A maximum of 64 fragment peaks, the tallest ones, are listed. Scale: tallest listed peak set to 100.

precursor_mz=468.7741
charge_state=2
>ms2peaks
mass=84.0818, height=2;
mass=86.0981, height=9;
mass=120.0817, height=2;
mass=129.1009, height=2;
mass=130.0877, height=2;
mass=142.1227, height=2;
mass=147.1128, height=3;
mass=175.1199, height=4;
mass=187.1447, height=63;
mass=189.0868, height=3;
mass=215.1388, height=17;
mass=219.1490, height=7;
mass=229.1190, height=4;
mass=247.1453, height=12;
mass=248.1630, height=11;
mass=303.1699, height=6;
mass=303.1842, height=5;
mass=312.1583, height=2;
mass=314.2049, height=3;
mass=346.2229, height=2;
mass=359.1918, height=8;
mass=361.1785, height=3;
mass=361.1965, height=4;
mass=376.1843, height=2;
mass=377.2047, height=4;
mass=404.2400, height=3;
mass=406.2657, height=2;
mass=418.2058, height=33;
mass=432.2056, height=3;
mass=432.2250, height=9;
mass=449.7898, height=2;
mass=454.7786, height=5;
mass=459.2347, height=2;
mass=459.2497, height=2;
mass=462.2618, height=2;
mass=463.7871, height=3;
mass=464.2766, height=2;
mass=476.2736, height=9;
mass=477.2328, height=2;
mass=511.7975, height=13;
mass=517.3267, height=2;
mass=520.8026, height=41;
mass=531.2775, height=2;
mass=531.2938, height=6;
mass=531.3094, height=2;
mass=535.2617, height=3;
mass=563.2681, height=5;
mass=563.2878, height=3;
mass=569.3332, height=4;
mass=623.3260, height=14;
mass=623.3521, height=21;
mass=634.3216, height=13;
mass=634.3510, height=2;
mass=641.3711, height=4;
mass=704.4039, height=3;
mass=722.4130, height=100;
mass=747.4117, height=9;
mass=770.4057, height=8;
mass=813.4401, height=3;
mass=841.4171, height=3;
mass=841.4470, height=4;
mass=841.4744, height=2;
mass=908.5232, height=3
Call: TLVFVETK
Probability correct: 0.60
Lower-ranked matches: TIVFVETK, 0.35
The sequence fits with Ile and with Leu.
Precursor neutral mass: 935.534 Da
Assigned peaks (best match):
- 84.0818: imm K-NH3
- 86.0981: imm L/I
- 120.0817: imm F
- 130.0877: y1-NH3
- 147.1128: y1
- 187.1447: a2
- 215.1388: b2
- 219.1490: int VF-CO
- 229.1190: int VE
- 247.1453: int VF
- 248.1630: y2
- 303.1699: y5-H2O(2+)
- 314.2049: b3
- 359.1918: y3-H2O
- 377.2047: y3
- 459.2497: y4-NH3
- 476.2736: y4
- 477.2328: int FVET
- 623.3521: y5
- 704.4039: y6-H2O
- 722.4130: y6

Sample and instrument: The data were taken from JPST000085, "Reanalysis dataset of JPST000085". Taxonomy: Homo sapiens. Sample details: strain: 585A1 induced pluripotent stem cell line; material: cells. Protease: trypsin. Acquisition was done on TripleTOF 5600.